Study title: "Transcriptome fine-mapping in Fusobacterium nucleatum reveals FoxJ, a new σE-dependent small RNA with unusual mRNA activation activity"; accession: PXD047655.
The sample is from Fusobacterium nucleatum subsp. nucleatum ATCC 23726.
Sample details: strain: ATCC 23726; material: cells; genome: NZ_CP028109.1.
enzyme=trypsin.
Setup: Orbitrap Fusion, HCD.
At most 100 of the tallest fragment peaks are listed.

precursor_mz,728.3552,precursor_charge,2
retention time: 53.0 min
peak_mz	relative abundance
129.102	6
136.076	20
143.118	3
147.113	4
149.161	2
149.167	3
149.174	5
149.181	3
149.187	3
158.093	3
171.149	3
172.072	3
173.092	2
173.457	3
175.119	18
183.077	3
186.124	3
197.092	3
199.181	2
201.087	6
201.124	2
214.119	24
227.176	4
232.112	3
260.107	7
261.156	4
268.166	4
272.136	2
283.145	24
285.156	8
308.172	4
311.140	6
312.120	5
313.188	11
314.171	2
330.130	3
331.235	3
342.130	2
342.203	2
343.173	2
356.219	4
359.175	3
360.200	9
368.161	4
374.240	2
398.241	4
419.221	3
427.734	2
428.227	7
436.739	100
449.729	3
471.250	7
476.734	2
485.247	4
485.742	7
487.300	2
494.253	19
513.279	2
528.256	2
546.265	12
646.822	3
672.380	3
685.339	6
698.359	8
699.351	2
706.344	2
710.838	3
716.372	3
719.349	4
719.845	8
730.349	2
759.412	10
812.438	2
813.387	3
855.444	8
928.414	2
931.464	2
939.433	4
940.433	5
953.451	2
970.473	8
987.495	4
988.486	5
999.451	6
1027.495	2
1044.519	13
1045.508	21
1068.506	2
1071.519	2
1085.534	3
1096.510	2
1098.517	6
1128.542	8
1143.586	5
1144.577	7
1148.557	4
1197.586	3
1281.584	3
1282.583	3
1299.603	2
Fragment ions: 136.076 = imm Y | 158.093 = y1-NH3 | 173.092 = internal-EA-CO | 175.119 = y1 | 183.077 = internal-EA-H2O | 201.087 = internal-EA | 272.136 = y2-NH3 | 283.145 = a2 | 311.140 = b2 | 343.173 = y3-NH3 | 360.200 = y3 | 368.161 = b3 | 427.734 = y8-H2O++ | 428.227 = y8-NH3++ | 436.739 = y8++ | 485.247 = y9-H2O++ | 485.742 = y9-NH3++ | 494.253 = y9++ | 528.256 = y5-H2O | 546.265 = y5 | 646.822 = y12++ | 685.339 = y6-NH3 | 719.349 = precursor-H2O++ | 719.845 = precursor-NH3++ | 855.444 = y8-NH3 | 970.473 = y9-NH3 | 987.495 = y9 | 1068.506 = a10 | 1071.519 = y10-NH3 | 1096.510 = b10 | 1128.542 = y11-NH3 | 1281.584 = b12 | 1282.583 = b12 isotope
Assignment: YFGTDGIRGEANR
Est. probability: 0.99
Mods: none | Chemical formula: C62H94N20O21 | Monoisotopic mass: 1454.6902 Da | Precursor error: +3.8 ppm | Explained intensity: 51% | Cleavages seen: 8 of 12 | From protein: Phosphoglucosamine mutase (glmM, Q8R6A7) | Protein positions: 4-16 | Organism: Fusobacterium nucleatum | Neutral mass: 1454.696 Da